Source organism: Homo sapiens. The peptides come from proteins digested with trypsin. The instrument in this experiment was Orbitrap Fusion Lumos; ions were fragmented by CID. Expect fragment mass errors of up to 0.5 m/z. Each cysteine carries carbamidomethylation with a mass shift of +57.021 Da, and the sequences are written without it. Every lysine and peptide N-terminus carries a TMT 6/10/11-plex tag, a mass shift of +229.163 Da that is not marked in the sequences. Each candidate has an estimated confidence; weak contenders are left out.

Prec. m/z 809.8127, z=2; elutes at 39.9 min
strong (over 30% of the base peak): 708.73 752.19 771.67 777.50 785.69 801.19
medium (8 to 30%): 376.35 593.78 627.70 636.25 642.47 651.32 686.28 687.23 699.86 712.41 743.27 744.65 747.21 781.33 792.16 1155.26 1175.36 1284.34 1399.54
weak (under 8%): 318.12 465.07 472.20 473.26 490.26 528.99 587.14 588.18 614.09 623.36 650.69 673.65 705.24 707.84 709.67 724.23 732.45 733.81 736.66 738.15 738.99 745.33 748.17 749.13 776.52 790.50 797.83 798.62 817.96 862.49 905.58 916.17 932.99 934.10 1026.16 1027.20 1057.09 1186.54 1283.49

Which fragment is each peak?
465.07: y4; 593.78: y5; 708.73: y6; 932.99: y8; 472.20: b2; 587.14: b3; 686.28: b4; 743.27: b5; 1283.49: b9; 934.10: y9-H3PO4; 709.67: y6 iso1

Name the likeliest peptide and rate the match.
IEDVGS(ph)DEEDDS (firm, 99%)

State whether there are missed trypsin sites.
No site was missed.